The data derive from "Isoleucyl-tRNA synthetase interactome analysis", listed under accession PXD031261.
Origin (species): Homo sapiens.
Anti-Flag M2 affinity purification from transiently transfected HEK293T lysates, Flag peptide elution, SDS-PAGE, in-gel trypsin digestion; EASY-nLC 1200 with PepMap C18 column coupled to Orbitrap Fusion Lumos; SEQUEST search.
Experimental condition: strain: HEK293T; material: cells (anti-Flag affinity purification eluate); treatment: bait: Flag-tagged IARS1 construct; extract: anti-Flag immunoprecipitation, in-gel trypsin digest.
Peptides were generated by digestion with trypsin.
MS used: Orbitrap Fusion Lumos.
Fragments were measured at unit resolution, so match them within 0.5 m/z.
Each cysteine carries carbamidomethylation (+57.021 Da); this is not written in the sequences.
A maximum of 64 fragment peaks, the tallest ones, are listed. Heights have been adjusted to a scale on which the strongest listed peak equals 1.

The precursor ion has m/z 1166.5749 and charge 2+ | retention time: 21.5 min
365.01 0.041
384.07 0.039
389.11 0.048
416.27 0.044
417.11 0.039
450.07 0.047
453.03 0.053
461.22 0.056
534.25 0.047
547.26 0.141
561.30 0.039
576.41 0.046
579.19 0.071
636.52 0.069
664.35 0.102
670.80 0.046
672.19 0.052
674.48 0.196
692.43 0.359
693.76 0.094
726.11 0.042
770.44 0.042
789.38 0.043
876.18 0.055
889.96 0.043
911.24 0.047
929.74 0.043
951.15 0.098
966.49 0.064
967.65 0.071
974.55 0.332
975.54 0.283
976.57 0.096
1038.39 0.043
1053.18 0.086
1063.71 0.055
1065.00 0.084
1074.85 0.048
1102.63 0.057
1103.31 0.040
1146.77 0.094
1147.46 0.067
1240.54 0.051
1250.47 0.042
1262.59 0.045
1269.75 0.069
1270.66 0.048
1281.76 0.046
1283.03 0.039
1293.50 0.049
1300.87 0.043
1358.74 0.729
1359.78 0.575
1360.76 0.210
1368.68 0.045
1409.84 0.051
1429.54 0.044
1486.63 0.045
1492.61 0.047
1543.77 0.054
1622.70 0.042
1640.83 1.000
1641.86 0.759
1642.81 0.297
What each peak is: {"b4": 416.27, "y5": 547.26, "b5-H2O": 561.30, "b5": 579.19, "a6": 664.35, "b6-H2O": 674.48, "b6": 692.43, "b7": 789.38, "b9": 974.55, "b12": 1281.76, "y13": 1358.74, "y13 isotope": 1359.78, "b13": 1368.68, "y15": 1543.77, "y16": 1640.83, "y16 isotope": 1641.86}
Shortlist: {"TGKEYIPGQPPLSQSSDSSPTR": "90%"}
Molecular formula: C99H158N28O37
Theoretical neutral mass: 2331.1343 Da
Mass error: +0.4 ppm
Intensity explained: 58%
Bonds covered: 8 of 21
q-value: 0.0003
Source protein: Bifunctional glutamate/proline--tRNA ligase (EPRS1, P07814)
Residues: 868-889
Taxon: Homo sapiens
Order taken from the database: T1-E4, G8-Q9, P10-L12, Q14-D17, S18-R22